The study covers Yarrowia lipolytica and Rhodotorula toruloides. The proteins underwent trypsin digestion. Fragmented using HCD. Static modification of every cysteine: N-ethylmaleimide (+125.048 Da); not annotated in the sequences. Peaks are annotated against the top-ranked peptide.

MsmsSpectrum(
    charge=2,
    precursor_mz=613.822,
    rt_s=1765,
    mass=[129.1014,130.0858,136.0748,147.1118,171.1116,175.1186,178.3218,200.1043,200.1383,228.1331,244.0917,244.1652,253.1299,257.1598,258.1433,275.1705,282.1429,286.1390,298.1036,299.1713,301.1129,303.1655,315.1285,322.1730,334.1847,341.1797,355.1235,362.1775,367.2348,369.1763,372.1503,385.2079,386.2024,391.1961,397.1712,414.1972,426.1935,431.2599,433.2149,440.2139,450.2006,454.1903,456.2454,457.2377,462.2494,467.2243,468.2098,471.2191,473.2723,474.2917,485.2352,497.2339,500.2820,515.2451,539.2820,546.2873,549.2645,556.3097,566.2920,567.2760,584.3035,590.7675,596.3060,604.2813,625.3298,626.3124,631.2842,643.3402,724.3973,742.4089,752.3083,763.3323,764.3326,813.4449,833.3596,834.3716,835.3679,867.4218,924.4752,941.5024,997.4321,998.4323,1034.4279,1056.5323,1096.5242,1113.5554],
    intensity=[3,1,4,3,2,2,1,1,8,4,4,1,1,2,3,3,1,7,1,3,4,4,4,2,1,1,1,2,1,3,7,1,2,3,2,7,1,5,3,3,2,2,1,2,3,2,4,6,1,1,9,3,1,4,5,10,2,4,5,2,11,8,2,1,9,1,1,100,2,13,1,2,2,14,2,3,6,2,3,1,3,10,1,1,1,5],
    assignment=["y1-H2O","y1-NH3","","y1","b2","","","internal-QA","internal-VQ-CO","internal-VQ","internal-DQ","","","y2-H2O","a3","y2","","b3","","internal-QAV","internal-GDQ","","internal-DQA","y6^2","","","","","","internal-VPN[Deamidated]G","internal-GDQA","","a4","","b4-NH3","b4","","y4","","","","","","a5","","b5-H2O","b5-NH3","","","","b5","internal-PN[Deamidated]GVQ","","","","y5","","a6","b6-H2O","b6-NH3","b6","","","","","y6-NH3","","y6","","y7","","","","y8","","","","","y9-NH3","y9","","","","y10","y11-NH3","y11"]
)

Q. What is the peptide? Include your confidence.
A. LGDQAVPN[Deamidated]GVQK - 99%

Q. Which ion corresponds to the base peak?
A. Ion: y6. m/z: 643.3402. Corresponds to the last 6 residues (PNGVQK), charge 1+.

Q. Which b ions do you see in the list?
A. b2, b3, b4, b5 and b6.

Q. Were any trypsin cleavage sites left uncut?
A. None.

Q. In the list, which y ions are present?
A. y1, y2, y4, y5, y6, y7, y8, y9, y10 and y11.